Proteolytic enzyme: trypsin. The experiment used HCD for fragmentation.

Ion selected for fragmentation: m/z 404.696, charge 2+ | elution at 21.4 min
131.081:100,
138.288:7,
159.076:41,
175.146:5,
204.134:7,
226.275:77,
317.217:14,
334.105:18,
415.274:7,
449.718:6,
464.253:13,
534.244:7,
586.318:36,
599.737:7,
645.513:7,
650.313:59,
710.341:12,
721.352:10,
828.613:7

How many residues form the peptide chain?
It contains 8 residues.

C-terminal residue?
The residue is lysine (K).

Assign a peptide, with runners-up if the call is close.
1. SAGEM[+15.9949]LGK 99%

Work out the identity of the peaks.
131.081 → a2
650.313 → y6
159.076 → b2
586.318 → y6-CH4SO
334.105 → internal GEM[+15.9949]
317.217 → y3
464.253 → y4
721.352 → y7
204.134 → y2

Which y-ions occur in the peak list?
y2, y3, y4, y6 and y7.

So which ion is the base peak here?
m/z 131.081 is identified as a2, representing the first 2 residues (SA), charge 1+, minus CO.

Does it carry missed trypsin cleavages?
No.